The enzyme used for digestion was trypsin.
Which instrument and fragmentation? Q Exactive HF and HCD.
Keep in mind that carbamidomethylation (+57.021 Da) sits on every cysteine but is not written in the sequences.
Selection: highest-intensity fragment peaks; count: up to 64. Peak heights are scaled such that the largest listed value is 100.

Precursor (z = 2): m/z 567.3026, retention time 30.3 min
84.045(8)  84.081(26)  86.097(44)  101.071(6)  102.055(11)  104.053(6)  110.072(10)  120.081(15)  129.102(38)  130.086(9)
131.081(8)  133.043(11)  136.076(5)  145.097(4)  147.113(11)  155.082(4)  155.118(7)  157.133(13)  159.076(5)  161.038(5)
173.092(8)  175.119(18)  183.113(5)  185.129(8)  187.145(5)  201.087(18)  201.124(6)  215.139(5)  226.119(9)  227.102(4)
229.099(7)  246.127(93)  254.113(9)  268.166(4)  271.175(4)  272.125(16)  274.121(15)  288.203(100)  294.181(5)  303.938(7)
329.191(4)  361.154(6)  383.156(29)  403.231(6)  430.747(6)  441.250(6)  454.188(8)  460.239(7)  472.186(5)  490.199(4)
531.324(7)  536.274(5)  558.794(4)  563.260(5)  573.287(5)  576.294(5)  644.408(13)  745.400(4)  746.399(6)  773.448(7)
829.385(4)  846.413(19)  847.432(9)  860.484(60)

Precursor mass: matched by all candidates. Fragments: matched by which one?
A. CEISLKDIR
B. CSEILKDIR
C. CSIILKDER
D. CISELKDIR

Select D (CISELKDIR).

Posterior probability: 99%
Identified fragments: 84.05 (immonium E-H2O), 84.08 (immonium K-NH3), 86.10 (immonium L/I), 102.06 (immonium E), 133.04 (a1), 175.12 (y1), 183.11 (internal IS-H2O), 201.12 (internal IS), 246.13 (a2), 271.18 (y2-NH3), 274.12 (b2), 288.20 (y2), 361.15 (b3), 403.23 (y3), 430.75 (y7^2), 472.19 (b4-H2O), 490.20 (b4), 531.32 (y4), 558.79 (precursor-NH3^2), 644.41 (y5), 773.45 (y6), 829.39 (b7-NH3), 846.41 (b7), 860.48 (y7)